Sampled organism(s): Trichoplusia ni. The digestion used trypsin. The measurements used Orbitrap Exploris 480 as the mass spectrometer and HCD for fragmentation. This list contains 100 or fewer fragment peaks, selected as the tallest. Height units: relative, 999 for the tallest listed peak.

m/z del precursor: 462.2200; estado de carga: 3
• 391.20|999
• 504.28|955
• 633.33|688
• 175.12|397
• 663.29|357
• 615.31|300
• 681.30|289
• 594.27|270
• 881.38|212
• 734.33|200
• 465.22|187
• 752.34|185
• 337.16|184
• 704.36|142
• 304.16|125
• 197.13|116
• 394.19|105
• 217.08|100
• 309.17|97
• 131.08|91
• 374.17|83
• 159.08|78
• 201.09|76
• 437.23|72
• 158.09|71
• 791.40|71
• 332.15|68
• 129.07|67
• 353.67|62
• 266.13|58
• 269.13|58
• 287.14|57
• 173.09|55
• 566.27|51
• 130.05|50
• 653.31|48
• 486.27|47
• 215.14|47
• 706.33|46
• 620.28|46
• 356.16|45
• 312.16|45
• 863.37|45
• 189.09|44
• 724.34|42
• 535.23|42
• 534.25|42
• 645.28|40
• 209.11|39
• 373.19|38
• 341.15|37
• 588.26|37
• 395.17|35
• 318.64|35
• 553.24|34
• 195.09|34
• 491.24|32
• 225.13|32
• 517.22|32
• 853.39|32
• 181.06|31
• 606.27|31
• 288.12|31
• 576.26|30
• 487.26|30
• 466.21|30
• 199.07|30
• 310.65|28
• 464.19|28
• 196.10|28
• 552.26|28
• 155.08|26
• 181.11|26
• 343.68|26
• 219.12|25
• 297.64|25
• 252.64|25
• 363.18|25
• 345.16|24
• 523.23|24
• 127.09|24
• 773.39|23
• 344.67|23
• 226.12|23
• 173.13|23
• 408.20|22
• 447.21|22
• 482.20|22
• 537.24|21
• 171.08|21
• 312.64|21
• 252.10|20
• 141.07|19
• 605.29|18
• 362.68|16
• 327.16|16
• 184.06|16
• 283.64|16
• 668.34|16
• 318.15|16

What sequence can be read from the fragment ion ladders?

Precursor at m/z 462.2200 and 3+, hence neutral mass 1383.638 Da.

y-ion ladder, read starting at the C-terminus, from H2O plus a proton (19.018):
y1 175.12: +156.10 = R
y2 304.16: +129.04 = E
y3 391.20: +87.04 = S
y4 504.28: +113.08 = L/I
y5 633.33: +129.05 = E
y6 704.36: +71.03 = A
y7 791.40: +87.04 = S
Whole peptide (MH+) minus the last y ion: 593.25 = a gap, left open

From a start of one proton (1.007), the b ions read from the N-terminal end:
b(n) 129.07: +128.06 = a gap (could be Q, or A + G, in either order)
b(n) 337.16: +208.09 = a gap (could be A + H, in either order)
b(n) 394.19: +57.03 = G
b(n) 465.22: +71.03 = A
b(n) 594.27: +129.05 = E
b(n) 681.30: +87.03 = S
b(n) 752.34: +71.04 = A
b(n) 881.38: +129.04 = E

From these steps alone: [128.06 Da][208.09 Da]GAESAELSER. Mass does not tell L from I, so L stands for either.

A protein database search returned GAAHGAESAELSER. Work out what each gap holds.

128.06 Da is GA, whose residues add up to 128.059.
208.09 Da is AH, whose residues add up to 208.096.
Its calculated mass is 1383.638 Da, and the precursor gives 1383.638.

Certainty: 99%
Peak annotations:
m/z 175.12: y1
m/z 304.16: y2
m/z 391.20: y3
m/z 196.10: y3 2+
m/z 504.28: y4
m/z 252.64: y4 2+
m/z 633.33: y5
m/z 704.36: y6
m/z 791.40: y7
m/z 129.07: b2
m/z 337.16: b4
m/z 394.19: b5
m/z 465.22: b6
m/z 594.27: b7
m/z 297.64: b7 2+
m/z 681.30: b8
m/z 341.15: b8 2+
m/z 752.34: b9
m/z 881.38: b10
m/z 158.09: y1-NH3
m/z 287.14: y2-NH3
m/z 373.19: y3-H2O
m/z 374.17: y3-NH3
m/z 486.27: y4-H2O
m/z 487.26: y4-NH3
m/z 615.31: y5-H2O
m/z 343.68: y6-H2O 2+
m/z 773.39: y7-H2O
m/z 620.28: y12-NH3 2+
m/z 447.21: b6-H2O
m/z 576.26: b7-H2O
m/z 663.29: b8-H2O
m/z 332.15: b8-H2O 2+
m/z 734.33: b9-H2O
m/z 863.37: b10-H2O
m/z 309.17: a4
m/z 437.23: a6
m/z 566.27: a7
m/z 653.31: a8
m/z 724.34: a9
m/z 853.39: a10
m/z 131.08: int SA-CO
m/z 141.07: int SA-H2O
m/z 159.08: int SA
m/z 173.09: int AE-CO
m/z 181.11: int AH-CO
m/z 189.09: int ES-CO
m/z 195.09: int HG
m/z 199.07: int ES-H2O
m/z 201.09: int AE
m/z 209.11: int AH
m/z 217.08: int ES
m/z 266.13: int AHG
m/z 288.12: int AES
m/z 395.17: int HGAE